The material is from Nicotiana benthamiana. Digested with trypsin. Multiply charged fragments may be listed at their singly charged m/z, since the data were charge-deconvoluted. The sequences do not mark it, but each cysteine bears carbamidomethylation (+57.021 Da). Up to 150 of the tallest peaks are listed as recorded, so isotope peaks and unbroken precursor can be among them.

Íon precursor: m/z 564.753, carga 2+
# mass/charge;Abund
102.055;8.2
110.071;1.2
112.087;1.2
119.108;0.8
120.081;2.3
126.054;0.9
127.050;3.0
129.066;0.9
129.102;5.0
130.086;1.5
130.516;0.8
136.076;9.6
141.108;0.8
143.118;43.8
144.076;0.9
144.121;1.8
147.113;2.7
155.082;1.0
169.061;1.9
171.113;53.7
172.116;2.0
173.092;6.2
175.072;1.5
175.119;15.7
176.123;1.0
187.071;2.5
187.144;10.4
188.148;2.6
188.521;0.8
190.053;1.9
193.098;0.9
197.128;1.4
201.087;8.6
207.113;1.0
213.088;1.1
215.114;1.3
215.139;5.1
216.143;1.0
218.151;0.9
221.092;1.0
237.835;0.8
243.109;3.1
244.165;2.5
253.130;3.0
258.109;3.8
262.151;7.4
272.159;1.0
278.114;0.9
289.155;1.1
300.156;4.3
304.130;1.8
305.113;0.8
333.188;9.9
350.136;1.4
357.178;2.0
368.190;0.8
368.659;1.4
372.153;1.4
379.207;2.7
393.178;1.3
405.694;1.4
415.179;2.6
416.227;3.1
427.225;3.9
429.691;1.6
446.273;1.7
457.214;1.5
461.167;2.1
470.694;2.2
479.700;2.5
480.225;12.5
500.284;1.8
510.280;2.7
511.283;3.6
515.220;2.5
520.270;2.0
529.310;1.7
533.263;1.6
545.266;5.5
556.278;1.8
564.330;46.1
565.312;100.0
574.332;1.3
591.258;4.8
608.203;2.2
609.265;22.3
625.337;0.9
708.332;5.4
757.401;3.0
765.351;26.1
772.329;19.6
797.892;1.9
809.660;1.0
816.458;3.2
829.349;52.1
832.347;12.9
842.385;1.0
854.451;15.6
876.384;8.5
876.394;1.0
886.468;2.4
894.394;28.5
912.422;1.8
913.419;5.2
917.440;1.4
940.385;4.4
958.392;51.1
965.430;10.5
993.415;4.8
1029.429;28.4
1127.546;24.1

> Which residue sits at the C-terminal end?
Arginine, i.e. R.

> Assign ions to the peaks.
y1 +R 175.12
y2 +S 262.15
y3 +A 333.19
y4 +M(+15.99) 480.23
y5 +E 609.27
y6 +Y 772.33
y7 +G 829.35
y7++ 415.18
y8 +E 958.39
y8++ 479.70
y9 +A 1029.43
y9++ 515.22
b2 +VA 171.11
b3 +E 300.16
b4 +G 357.18
y4-CH4SO 416.23
y5-CH4SO 545.27
y5-H2O 591.26
y6-CH4SO 708.33
y7-CH4SO 765.35
y8-CH4SO 894.39
y8-H2O 940.39
y8-H2O++ 470.69
y9-CH4SO 965.43
a2 143.12
a3 272.16
int(EG-H2O) 169.06
int(AE-CO) 173.09
int(EG) 187.07
int(GY-CO) 193.10
int(AE) 201.09
int(GY) 221.09
int(AEG) 258.11
int(EGY) 350.14
E immonium 102.06
R-NH3 immonium 112.09
Y immonium 136.08
a2 M+1 144.12
b2 M+1 172.12
y1 M+1 176.12

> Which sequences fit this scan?
VAEGYEM(+15.99)ASR - 99%

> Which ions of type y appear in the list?
y1, y2, y3, y4, y5, y6, y7, y8 and y9.

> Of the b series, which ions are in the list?
b2, b3 and b4.

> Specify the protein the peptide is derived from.
T-complex protein 1 subunit epsilon (LOC104218922, A0A1U7VZL2, Nicotiana sylvestris), residues 129 to 138; the same sequence is also encoded elsewhere (other genes: 1).

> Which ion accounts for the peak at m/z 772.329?
The signal at m/z 772.329 is annotated y6: the last 6 residues (YEMASR), charge 1+.